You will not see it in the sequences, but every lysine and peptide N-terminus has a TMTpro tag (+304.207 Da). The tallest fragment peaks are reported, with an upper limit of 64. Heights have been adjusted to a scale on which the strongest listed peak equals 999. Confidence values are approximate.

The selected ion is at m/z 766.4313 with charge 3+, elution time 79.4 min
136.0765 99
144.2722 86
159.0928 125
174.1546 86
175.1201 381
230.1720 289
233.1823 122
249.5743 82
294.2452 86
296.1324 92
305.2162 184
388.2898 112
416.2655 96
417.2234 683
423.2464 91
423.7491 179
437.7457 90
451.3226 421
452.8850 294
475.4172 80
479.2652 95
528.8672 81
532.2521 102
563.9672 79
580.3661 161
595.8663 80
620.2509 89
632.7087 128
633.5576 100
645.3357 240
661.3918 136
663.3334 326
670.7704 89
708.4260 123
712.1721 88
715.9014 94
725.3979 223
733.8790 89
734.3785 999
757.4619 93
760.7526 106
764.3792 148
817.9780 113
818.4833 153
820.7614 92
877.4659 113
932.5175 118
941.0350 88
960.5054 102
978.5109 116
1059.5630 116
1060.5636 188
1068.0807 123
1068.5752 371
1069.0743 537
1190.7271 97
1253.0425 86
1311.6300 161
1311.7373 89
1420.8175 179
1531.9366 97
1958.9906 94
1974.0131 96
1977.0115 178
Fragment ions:
m/z 175.1201: y1 +R
m/z 417.2234: y3 +NQ
m/z 532.2521: y4 +D
m/z 645.3357: y5 +I
m/z 1190.7271: y7 +IK
m/z 595.8663: y7 2+
m/z 1420.8175: y9 +TE
m/z 817.9780: y11 2+ +TL
m/z 932.5175: y13 2+ +ND
m/z 663.3334: b3 +END
m/z 764.3792: b4 +T
m/z 877.4659: b5 +L
m/z 978.5109: b6 +T
m/z 941.0350: b11 2+
m/z 960.5054: b6-H2O
m/z 760.7526: p-NH3 3+
m/z 305.2162: whole tag
m/z 818.4833: y11 2+ isotope
What it could be:
* ENDTLTEIKIDNQR: 99%
Mods: only the fixed ones; Elemental formula: C85[13C]14H167N23[15N]4O34; Calculated mass: 2296.2520 Da; Mass error: +8.7 ppm; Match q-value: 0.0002; From protein: Tropomodulin-2 (Tmod2, Q9JKK7); Protein positions: 280-293; Residues the ladder does not order: N2-D3, I8-K9, N12-Q13

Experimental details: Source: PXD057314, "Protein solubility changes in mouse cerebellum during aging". The sample was obtained from Mus musculus. The study examines how protein solubility in mouse cerebellum changes with age, profiling soluble and insoluble (insolubilome) tissue fractions. Samples were pooled in one 18-plex TMT set, and each run is one basic pH reverse phase fraction of that pooled mix. Recorded for this sample: run type: fraction series; material: cerebellum; fraction: 54. Proteolysis: trypsin. The instrument was Orbitrap Exploris 480, and the fragmentation method was HCD.